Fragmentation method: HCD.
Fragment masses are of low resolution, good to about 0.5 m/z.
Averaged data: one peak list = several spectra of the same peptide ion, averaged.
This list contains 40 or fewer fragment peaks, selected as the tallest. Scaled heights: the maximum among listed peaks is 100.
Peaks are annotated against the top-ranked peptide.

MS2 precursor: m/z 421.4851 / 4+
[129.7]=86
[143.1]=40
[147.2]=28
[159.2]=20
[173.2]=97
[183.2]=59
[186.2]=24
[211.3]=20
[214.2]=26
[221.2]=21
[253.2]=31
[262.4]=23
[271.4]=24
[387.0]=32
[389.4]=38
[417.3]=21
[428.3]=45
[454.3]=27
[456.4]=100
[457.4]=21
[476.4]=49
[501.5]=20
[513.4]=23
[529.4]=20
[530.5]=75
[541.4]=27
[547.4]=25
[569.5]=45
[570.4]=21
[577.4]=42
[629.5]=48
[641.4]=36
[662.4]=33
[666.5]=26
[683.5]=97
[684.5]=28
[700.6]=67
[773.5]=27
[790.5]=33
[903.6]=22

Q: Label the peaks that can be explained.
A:
147.2 → y1 +K
389.4 → y4 +GGK
476.4 → y5 +S
547.4 → y6 +A
662.4 → y7 +D
790.5 → y8 +Q
903.6 → y9 +L
456.4 → b4
569.5 → b5 +L
683.5 → b6 +N
513.4 → b15^3
529.4 → y6-H2O
773.5 → y8-NH3
253.2 → b2-NH3
666.5 → b6-NH3
541.4 → a5
417.3 → prec-H2O^4
457.4 → b4 M+1
570.4 → b5 M+1
684.5 → b6 M+1

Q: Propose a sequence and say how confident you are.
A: LRGELNPLQDASGGKK 0.99